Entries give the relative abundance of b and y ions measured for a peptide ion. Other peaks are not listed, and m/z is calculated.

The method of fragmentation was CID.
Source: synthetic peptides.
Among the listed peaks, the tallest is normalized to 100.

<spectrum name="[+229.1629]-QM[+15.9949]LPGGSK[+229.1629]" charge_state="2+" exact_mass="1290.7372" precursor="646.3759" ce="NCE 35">
<mz>337.705 358.229 376.276 463.308 505.264 520.329 577.351 618.348 674.403 715.401 772.422 787.488 829.444 916.476 934.523</mz>
<height>1 20 11 5 20 5 8 47 100 2 2 16 2 4 12</height>
<assignment>"y5++" "b1" "y1" "y2" "b2" "y3" "y4" "b3" "y5" "b4" "b5" "y6" "b6" "b7" "y7"</assignment>
</spectrum>

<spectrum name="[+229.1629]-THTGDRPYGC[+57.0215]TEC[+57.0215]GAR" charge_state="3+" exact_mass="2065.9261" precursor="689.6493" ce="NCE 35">
<mz>246.156 303.178 313.677 331.218 371.190 427.168 449.241 463.208 468.277 569.324 579.299 585.737 592.251 607.809 626.346 663.788 693.298 721.301 738.349 741.373 749.812 800.336 802.870 853.329 868.865 882.885 897.474 910.351 911.396 946.914 1073.414 1170.467 1326.568</mz>
<height>2 2 2 7 3 2 26 25 9 9 5 10 4 10 5 100 1 2 4 39 11 13 42 4 41 8 7 18 27 30 3 28 2</height>
<assignment>"y2" "y3" "b4++" "b1" "b5++" "y7++" "b6++" "y4" "b2" "b3" "b8++" "y10++" "y5" "b9++" "b4" "y11++" "y6" "y12++" "b11++" "b5" "y13++" "y14++" "b12++" "y7" "y15++" "b13++" "b6" "y8" "b14++" "b15++" "y9" "y10" "y11"</assignment>
</spectrum>

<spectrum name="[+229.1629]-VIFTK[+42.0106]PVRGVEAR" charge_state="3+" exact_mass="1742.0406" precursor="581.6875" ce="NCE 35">
<mz>175.119 246.156 329.239 442.323 531.289 589.391 606.887 651.370 684.932 690.439 707.912 749.453 784.972 860.544 1056.666</mz>
<height>1 19 4 3 3 1 3 3 3 2 9 100 7 3 1</height>
<assignment>"y1" "y2" "b1" "b2" "y5" "b3" "b8++" "y11++" "b10++" "b4" "y12++" "b11++" "b12++" "b5" "b7"</assignment>
</spectrum>

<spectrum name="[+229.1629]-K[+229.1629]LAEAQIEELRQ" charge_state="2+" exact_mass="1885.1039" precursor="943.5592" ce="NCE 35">
<mz>416.262 545.304 550.347 558.288 587.428 606.889 671.411 674.347 700.512 735.932 771.549 787.431 792.474 870.525 900.592 915.489 971.629 986.527 1099.688 1115.569 1186.606 1212.772 1299.690 1341.814 1470.857 1583.941</mz>
<height>17 13 21 3 39 12 25 5 14 31 16 8 13 100 43 5 10 36 21 10 22 12 31 22 29 6</height>
<assignment>"y3" "y4" "b6++" "y9++" "b1" "b7++" "b8++" "y5" "b2" "b9++" "b3" "y6" "b10++" "b11++" "b4" "y7" "b5" "y8" "b6" "y9" "y10" "b7" "y11" "b8" "b9" "b10"</assignment>
</spectrum>

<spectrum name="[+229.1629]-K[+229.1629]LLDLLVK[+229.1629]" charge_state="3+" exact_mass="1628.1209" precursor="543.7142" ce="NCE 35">
<mz>294.218 350.760 351.260 376.276 407.302 408.773 464.815 465.315 475.344 521.357 577.899 587.428 588.428 627.433 700.512 701.512 816.539 928.623 929.623 1041.707 1042.707 1154.791</mz>
<height>5 9 3 22 16 6 100 52 23 33 20 8 14 14 18 38 8 3 5 1 2 1</height>
<assignment>"b1++" "b2++" "y4++" "y1" "b3++" "y5++" "b4++" "y6++" "y2" "b5++" "b6++" "b1" "y3" "b7++" "b2" "y4" "y5" "b4" "y6" "b5" "y7" "b6"</assignment>
</spectrum>